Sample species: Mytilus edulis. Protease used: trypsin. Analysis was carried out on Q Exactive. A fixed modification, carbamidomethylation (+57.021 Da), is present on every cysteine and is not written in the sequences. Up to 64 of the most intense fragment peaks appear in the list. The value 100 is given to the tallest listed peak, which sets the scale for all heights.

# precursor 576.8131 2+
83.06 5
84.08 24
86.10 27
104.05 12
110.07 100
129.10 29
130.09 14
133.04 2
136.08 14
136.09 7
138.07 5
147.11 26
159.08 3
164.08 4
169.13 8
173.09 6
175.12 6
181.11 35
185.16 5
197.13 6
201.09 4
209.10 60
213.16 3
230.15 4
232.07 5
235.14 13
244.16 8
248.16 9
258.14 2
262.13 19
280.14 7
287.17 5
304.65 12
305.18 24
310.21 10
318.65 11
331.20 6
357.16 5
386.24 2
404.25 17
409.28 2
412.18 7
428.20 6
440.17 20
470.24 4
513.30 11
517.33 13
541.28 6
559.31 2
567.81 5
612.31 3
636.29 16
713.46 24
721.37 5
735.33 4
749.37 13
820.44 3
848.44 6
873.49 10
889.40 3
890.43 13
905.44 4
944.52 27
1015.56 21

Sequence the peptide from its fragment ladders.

Neutral mass 1151.612 Da (precursor m/z 576.8131, 2+).

Here is the y series, read from the C-terminus and starting from water plus a proton (19.018):
y1 147.11: +128.09 = K
y2 248.16: +101.05 = T
y3 305.18: +57.02 = G
y4 404.25: +99.07 = V
y5 517.33: +113.08 = L/I
y7 713.46: +196.13 = a mass that would fit P + V
y8 873.49: +160.03 = C(+57.02)
y9 944.52: +71.03 = A
y10 1015.56: +71.04 = A
Final y -> MH+: 137.06 = H

Reading the b ions from the N-terminus, with a proton (1.007) as the start:
b2 209.10: +208.09 = a mass that would fit A + H
b3 280.14: +71.04 = A
b4 440.17: +160.03 = C(+57.02)
b6 636.29: +196.12 = a mass that would fit P + V
b7 749.37: +113.08 = L/I
b8 848.44: +99.07 = V
MH+ less water exceeds the last b ion by 286.17, corresponding to a gap (residues unknown)

Putting the steps together: HAAC(196.12 Da)LVGTK. This is not a full sequence. Mass does not tell L from I, so L stands for either.

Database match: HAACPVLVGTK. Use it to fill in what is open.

The gap of 196.12 is PV, calculated 196.121.
Calculated mass 1151.612 Da; observed 1151.612 Da.

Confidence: 99%
Fragment assignments: 84.08 is Imm-K-NH3; 86.10 is Imm-L/I; 110.07 is Imm-H; 129.10 is y1-H2O; 130.09 is y1-NH3; 133.04 is Imm-C(cam); 147.11 is y1; 159.08 is int. GT; 169.13 is int. PV-CO; 181.11 is a2; 185.16 is int. VL-CO; 197.13 is int. PV; 209.10 is b2; 213.16 is int. VL; 230.15 is y2-H2O; 232.07 is int. AC; 248.16 is y2; 258.14 is int. VGT; 262.13 is b3-H2O; 280.14 is b3; 287.17 is y3-H2O; 305.18 is y3; 310.21 is int. PVL; 318.65 is b6 2+; 357.16 is int. CPV; 386.24 is y4-H2O; 404.25 is y4; 409.28 is int. PVLV; 412.18 is a4; 428.20 is int. ACPV; 440.17 is b4; 470.24 is int. CPVL; 517.33 is y5; 567.81 is p-H2O 2+; 636.29 is b6; 713.46 is y7; 749.37 is b7; 848.44 is b8; 873.49 is y8; 944.52 is y9; 1015.56 is y10